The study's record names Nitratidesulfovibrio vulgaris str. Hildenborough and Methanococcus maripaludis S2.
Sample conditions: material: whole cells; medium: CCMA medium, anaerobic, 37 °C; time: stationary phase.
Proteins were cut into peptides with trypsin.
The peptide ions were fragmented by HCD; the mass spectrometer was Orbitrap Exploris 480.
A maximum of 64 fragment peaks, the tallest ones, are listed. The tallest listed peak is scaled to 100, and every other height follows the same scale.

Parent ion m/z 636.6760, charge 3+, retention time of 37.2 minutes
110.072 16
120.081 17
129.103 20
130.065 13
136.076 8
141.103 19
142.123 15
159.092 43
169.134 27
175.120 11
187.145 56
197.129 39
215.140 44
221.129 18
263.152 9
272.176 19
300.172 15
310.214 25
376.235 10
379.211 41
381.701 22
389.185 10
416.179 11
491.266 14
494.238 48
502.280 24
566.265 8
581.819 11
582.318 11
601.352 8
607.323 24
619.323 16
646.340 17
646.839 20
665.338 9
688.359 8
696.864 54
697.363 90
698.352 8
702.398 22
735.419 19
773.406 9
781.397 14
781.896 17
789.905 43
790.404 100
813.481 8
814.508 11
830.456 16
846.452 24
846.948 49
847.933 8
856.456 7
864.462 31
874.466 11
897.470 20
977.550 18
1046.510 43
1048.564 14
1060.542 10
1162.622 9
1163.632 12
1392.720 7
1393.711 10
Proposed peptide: TFPYQLTQVQTVVMPR
Assignment confidence: 0.90
Not ruled out: none
Modified residues: none
Elemental formula: C87H138N22O24S
Calculated mass: 1906.9975 Da
Share of listed intensity explained: 12%
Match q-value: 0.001
Neutral mass: 1907.006 Da
Ions assigned: 120.081 -> F immonium, 136.076 -> Y immonium, 175.120 -> y1, 221.129 -> a2, 272.176 -> y2, 502.280 -> y4, 601.352 -> y5, 702.398 -> y6, 773.406 -> y13-NH3++, 830.456 -> y7, 1060.542 -> b9-H2O